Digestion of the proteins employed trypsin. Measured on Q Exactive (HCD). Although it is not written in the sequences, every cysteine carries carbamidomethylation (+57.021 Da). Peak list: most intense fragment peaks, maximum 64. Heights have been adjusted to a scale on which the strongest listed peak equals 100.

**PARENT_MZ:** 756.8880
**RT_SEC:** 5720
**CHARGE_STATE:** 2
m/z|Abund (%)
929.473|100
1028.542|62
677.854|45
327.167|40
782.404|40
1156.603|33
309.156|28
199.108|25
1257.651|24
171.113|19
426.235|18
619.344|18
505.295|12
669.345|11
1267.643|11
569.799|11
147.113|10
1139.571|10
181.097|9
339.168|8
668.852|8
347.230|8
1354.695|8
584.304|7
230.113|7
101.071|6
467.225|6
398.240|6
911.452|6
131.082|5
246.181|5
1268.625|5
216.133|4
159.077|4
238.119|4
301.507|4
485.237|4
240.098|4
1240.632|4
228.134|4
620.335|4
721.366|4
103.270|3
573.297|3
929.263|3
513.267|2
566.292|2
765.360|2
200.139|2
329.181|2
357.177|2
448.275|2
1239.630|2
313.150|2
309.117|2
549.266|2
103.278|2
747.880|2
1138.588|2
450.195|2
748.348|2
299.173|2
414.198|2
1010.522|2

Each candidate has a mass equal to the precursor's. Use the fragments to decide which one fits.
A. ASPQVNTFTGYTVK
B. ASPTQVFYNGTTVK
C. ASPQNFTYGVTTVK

Result: B, ASPTQVFYNGTTVK. Matching the b and y ions to the spectrum gives 8 for A, 18 for B and 9 for C.

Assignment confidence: 0.99
Fragment annotation: y8 (929.473), y9 (1028.542), y12^2 (677.854), internal PTQ (327.167), y7 (782.404), y10 (1156.603), internal PTQ-18 (309.156), internal PT (199.108), y11 (1257.651), internal PT-28 (171.113), internal PTQV (426.235), y6 (619.344), y5 (505.295), y12-17^2 (669.345), y10-18^2 (569.799), y1 (147.113), y10-17 (1139.571), internal PT-18 (181.097), b4-18 (339.168), y12-18^2 (668.852), y3 (347.230), y12 (1354.695), b6 (584.304), internal TQ (230.113), imm Q (101.071), b5-18 (467.225), y8-18 (911.452), a2 (131.082), y2 (246.181), b2 (159.077), b3-18 (238.119), b5 (485.237), y11-17 (1240.632), a3 (228.134), y13^2 (721.366), b6-18 (566.292), a4 (329.181), b4 (357.177), y4 (448.275), y11-18 (1239.630), prec-18^2 (747.880), y10-18 (1138.588), internal SPTQ (414.198), y9-18 (1010.522)